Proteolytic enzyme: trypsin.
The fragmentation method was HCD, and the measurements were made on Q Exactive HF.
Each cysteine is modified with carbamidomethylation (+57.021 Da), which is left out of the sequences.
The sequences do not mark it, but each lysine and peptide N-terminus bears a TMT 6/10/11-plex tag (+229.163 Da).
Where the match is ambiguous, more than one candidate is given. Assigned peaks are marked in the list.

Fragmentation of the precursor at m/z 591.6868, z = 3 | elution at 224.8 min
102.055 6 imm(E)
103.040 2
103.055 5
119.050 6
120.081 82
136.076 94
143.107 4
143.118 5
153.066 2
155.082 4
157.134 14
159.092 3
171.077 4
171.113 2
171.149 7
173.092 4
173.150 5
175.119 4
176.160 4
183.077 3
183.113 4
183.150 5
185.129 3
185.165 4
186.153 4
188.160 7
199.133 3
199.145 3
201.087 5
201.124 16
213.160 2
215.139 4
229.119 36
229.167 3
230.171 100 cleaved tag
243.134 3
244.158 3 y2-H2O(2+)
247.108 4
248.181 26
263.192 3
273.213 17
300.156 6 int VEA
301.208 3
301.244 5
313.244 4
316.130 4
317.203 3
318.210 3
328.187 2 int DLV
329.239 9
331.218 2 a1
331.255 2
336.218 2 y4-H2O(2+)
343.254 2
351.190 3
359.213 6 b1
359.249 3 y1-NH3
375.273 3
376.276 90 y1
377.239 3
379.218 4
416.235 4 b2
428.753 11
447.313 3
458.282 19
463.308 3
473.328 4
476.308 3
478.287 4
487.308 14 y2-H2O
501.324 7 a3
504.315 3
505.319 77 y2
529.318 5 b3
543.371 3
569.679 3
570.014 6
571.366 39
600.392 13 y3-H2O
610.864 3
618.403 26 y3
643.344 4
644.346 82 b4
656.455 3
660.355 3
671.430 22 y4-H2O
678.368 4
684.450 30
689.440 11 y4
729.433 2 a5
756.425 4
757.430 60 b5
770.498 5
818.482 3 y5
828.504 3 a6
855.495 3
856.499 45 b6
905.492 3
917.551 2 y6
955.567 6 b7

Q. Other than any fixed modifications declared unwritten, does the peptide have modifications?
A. The answer is no.

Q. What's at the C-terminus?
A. The residue is lysine (K).

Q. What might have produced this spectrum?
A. EGLDLVVEAIEK - firm, 99%

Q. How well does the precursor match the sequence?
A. The m/z calculates to 591.6852, so the error is +2.7 ppm.

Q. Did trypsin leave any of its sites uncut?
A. Zero.

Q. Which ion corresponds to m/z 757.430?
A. The ion b5 gives the peak at m/z 757.430; it corresponds to the first 5 residues (EGLDL), charge 1+.